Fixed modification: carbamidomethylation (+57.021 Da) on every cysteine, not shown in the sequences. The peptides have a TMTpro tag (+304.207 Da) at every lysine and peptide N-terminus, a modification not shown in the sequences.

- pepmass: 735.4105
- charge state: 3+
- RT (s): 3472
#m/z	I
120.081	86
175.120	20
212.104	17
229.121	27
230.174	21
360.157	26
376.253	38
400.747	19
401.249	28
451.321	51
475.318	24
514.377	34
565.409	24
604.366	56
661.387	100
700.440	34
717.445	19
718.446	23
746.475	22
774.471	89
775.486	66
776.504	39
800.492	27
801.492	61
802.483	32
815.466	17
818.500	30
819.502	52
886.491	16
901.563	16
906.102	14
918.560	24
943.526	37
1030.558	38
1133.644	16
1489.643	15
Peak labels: {"y1 +R": 175.120, "y4 +LLL": 514.377, "y6 +AD": 700.440, "y7 +D": 815.466, "y9 +GA": 943.526, "y10 +S": 1030.558, "b1 +A": 376.253, "b2 +V": 475.318, "b3 +E": 604.366, "b4 +G": 661.387, "b5 +L": 774.471, "a5": 746.475}
Possible peptides:
1. AVEGLLDATSGADADLLLR [99%]
Formula: C89[13C]7H163N23[15N]2O33
Calculated monoisotopic mass: 2203.2021 Da
Matched intensity: 40%
Backbone bonds with an ion: 11 of 18
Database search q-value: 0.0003
From protein: CCR4-NOT transcription complex subunit 1 (Cnot1, Q6ZQ08)
Location: 1664-1682
Organism: Mus musculus
Measured neutral mass: 2203.210 Da
Residues the ladder does not order: L6-T9, G11-A12, A14-D15

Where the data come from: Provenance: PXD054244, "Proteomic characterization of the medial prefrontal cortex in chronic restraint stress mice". Taxon: Mus musculus. Recorded for this sample: material: medial prefrontal cortex. Proteins were cut into peptides with trypsin. Spectra from Orbitrap Fusion Lumos.